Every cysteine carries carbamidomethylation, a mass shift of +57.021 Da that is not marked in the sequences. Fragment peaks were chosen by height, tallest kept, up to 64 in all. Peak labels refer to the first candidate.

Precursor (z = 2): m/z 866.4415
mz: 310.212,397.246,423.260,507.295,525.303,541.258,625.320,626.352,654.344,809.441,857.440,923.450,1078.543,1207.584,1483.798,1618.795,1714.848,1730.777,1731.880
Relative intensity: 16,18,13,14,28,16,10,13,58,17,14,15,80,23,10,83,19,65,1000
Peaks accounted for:
| m/z | ion |
|---|---|
| 423.260 | y3 +YIK |
| 625.320 | y5 +SD |
| 809.441 | y7 +LA |
| 1078.543 | y10 +PGD |
| 1207.584 | y11 +E |
| 1618.795 | y15 |
| 310.212 | b3 +IPV |
| 397.246 | b4 +S |
| 525.303 | b5 +Q |
| 654.344 | b6 +E |
| 923.450 | b9 +PGD |
| 507.295 | b5-H2O |
| 626.352 | a6 |
| 857.440 | precursor-H2O++ |
| 1731.880 | precursor |
| 541.258 | int PVSQE |
Assignment: IPVSQEPGDLASDYIK (99%)
Chemical formula: C77H122N18O27; Precursor mass error: -2.4 ppm; Cleavages seen: 8 of 15; Source protein: Isocitrate lyase (CCNA_01841, A0A0H3C983); Protein positions: 274-289; Species: Caulobacter vibrioides; Measured neutral mass: 1730.868 Da; Stretches of unproven order: P2-V3, P7-D9, L10-A11, S12-D13, Y14-K16

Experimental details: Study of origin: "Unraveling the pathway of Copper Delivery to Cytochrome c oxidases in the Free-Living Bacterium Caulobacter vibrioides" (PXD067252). The sample derives from Caulobacter vibrioides NA1000. Sample conditions: strain: NA1000; material: whole cells. Enzyme: trypsin. Acquisition instrument: timsTOF Pro.